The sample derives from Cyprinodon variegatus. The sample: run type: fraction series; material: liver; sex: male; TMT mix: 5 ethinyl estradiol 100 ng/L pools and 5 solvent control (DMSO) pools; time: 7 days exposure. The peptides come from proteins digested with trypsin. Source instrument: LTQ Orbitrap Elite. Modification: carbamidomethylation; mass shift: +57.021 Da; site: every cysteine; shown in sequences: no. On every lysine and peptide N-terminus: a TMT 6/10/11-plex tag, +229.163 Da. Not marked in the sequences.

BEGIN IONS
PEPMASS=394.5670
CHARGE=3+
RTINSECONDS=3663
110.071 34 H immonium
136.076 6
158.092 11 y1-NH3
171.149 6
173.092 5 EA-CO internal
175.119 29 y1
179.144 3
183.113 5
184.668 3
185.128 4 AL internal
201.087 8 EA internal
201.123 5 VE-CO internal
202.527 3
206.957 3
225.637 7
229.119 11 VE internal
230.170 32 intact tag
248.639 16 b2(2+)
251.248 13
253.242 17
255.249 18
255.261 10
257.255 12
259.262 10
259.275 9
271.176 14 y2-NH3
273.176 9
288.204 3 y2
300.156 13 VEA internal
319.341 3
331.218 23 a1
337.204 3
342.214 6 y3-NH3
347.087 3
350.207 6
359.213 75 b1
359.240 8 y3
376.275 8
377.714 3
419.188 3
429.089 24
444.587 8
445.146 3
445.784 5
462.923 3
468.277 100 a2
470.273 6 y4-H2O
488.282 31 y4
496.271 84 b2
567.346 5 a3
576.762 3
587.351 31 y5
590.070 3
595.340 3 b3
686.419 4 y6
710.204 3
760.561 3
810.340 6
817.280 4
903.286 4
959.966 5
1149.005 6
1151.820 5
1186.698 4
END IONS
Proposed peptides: {"EHVVEALR": 0.99}
Molecular formula: C49[13C]4H89N14[15N]O15; Monoisotopic mass: 1180.6767 Da; Precursor error: +2.1 ppm; Explained intensity: 69%; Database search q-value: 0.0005